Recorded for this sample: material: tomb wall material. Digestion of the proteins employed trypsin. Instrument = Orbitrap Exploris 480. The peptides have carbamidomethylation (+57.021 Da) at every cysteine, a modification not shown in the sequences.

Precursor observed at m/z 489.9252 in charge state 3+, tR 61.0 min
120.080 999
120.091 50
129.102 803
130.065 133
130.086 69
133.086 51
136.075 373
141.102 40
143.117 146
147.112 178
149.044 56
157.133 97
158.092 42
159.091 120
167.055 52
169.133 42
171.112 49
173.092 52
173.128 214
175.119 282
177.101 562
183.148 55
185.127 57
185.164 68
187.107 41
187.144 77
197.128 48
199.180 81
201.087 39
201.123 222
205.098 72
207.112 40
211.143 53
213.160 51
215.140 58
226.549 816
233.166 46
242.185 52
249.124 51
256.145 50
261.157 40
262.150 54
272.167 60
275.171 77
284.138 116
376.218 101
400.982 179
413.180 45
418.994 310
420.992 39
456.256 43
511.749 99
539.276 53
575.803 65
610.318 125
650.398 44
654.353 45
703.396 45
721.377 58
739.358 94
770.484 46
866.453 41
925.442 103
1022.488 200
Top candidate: GFLKPWEAYTGAK, 99%
Molecular formula: C71H102N16O18; Mass error: -1.4 ppm; Intensity explained: 57%; Bond coverage: 10 of 12; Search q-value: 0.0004; Precursor neutral mass: 1466.754 Da; Order taken from the database: G1-F2, G11-A12
Fragment assignments:
120.080 999 immonium F
120.091 50 ?
129.102 803 y1-18
130.065 133 ?
130.086 69 y1-17
133.086 51 ?
136.075 373 immonium Y
141.102 40 ?
143.117 146 ?
147.112 178 y1
149.044 56 ?
157.133 97 ?
158.092 42 ?
159.091 120 immonium W
167.055 52 ?
169.133 42 ?
171.112 49 ?
173.092 52 internal EA-28
173.128 214 ?
175.119 282 ?
177.101 562 a2
183.148 55 ?
185.127 57 ?
185.164 68 ?
187.107 41 ?
187.144 77 ?
197.128 48 ?
199.180 81 ?
201.087 39 internal EA
201.123 222 y2-17
205.098 72 b2
207.112 40 ?
211.143 53 ?
213.160 51 ?
215.140 58 ?
226.549 816 ?
233.166 46 internal FL-28
242.185 52 internal LK
249.124 51 ?
256.145 50 internal PW-28
261.157 40 internal FL
262.150 54 ?
272.167 60 b5^2
275.171 77 y3
284.138 116 internal PW
376.218 101 y4
400.982 179 ?
413.180 45 internal PWE
418.994 310 ?
420.992 39 ?
456.256 43 ?
511.749 99 y9^2
539.276 53 y5
575.803 65 y10^2
610.318 125 y6
650.398 44 ?
654.353 45 ?
703.396 45 ?
721.377 58 ?
739.358 94 y7
770.484 46 ?
866.453 41 ?
925.442 103 y8
1022.488 200 y9